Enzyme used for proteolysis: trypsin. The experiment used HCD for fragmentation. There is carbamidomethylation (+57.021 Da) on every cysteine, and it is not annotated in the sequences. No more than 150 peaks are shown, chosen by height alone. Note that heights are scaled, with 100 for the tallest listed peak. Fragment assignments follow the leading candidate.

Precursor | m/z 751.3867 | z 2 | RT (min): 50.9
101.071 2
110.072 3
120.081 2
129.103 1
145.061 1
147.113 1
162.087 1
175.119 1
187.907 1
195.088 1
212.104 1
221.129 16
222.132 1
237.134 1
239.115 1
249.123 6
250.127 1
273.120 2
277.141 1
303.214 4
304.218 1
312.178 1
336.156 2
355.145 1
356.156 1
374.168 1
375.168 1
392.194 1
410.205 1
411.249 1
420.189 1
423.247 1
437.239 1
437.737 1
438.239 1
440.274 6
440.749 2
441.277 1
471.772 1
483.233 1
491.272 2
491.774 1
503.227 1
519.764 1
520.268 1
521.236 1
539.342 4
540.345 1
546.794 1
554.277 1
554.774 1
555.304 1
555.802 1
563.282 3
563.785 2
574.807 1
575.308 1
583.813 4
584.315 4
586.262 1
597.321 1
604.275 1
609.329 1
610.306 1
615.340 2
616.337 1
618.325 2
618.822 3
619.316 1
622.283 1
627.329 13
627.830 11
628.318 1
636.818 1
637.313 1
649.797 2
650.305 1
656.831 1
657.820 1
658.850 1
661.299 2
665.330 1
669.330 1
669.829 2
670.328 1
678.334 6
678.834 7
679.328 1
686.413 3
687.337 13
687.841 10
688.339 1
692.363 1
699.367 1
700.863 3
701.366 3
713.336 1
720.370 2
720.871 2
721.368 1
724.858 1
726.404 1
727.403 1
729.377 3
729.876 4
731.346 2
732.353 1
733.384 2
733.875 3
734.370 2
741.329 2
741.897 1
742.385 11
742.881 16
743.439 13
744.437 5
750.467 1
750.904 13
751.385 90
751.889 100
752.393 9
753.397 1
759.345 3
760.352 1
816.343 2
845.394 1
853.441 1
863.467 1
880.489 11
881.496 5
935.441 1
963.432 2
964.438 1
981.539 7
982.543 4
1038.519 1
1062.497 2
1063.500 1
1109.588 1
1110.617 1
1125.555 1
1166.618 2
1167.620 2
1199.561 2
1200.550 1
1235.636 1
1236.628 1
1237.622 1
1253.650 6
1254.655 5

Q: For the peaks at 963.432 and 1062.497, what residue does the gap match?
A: The spacing comes out at 99.065. That corresponds to valine (V), residue mass 99.068.

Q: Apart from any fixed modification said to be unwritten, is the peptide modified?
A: No.

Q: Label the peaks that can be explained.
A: 147.113 [y1+ +K], 303.214 [y2+ +R], 440.274 [y3+ +H], 539.342 [y4+ +V], 686.413 [y5+ +F], 743.439 [y6+ +G], 880.489 [y7+ +H], 440.749 [y7++], 981.539 [y8+ +T], 491.272 [y8++], 1109.588 [y9+ +Q], 555.304 [y9++], 1166.618 [y10+ +G], 583.813 [y10++], 1253.650 [y11+ +S], 627.329 [y11++], 700.863 [y12++ +F], 249.123 [b2+ +TF], 336.156 [b3+ +S], 521.236 [b5+ +GQ], 622.283 [b6+ +T], 759.345 [b7+ +H], 963.432 [b9+ +GF], 1062.497 [b10+ +V], 1199.561 [b11+ +H], 678.334 [b12++ +R], 129.103 [y1-H2O+], 423.247 [y3-NH3+], 726.404 [y6-NH3+], 863.467 [y7-NH3+], 546.794 [y9-NH3++], 574.807 [y10-H2O++], 1235.636 [y11-H2O+], 1236.628 [y11-NH3+], 618.325 [y11-H2O++], 618.822 [y11-NH3++], 503.227 [b5-H2O+], 604.275 [b6-H2O+], 741.329 [b7-H2O+], 669.330 [b12-H2O++], 221.129 [a2+], 731.346 [a7+], 935.441 [a9+], 742.385 [precursor-H2O++], 742.881 [precursor-NH3++], 751.385 [precursor++], 145.061 [int. SG], 195.088 [int. HG], 237.134 [int. VH], 239.115 [int. TH], 273.120 [int. SGQ], 374.168 [int. SGQT], 420.189 [int. FSGQ], 101.071 [Q immonium], 110.072 [H immonium], 120.081 [F immonium], 222.132 [a2+ 13C], 250.127 [b2+ 13C], 304.218 [y2+ 13C], 441.277 [y3+ 13C], 491.774 [y8++ 13C], 540.345 [y4+ 13C], 555.802 [y9++ 13C], 575.308 [y10-H2O++ 13C], 584.315 [y10++ 13C], 627.830 [y11++ 13C], 678.834 [b12++ 13C], 701.366 [y12++ 13C], 727.403 [y6-NH3+ 13C], 732.353 [a7+ 13C], 744.437 [y6+ 13C], 751.889 [precursor++ 13C], 752.393 [precursor++ 13C2], 760.352 [b7+ 13C], 881.496 [y7+ 13C], 964.438 [b9+ 13C], 982.543 [y8+ 13C], 1063.500 [b10+ 13C], 1167.620 [y10+ 13C], 1237.622 [y11-NH3+ 13C], 1254.655 [y11+ 13C]

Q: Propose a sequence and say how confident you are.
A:
1. TFSGQTHGFVHRK - 99%

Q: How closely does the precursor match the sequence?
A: Theoretical m/z = 751.3866, thus error = +0.2 ppm.

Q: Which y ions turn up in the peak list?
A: y1, y2, y3, y4, y5, y6, y7, y8, y9, y10, y11 and y12.

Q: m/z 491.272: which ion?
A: m/z 491.272 is y8++: the last 8 residues (THGFVHRK), charge 2+.

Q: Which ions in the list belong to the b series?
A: b2, b3, b5, b6, b7, b9, b10, b11 and b12.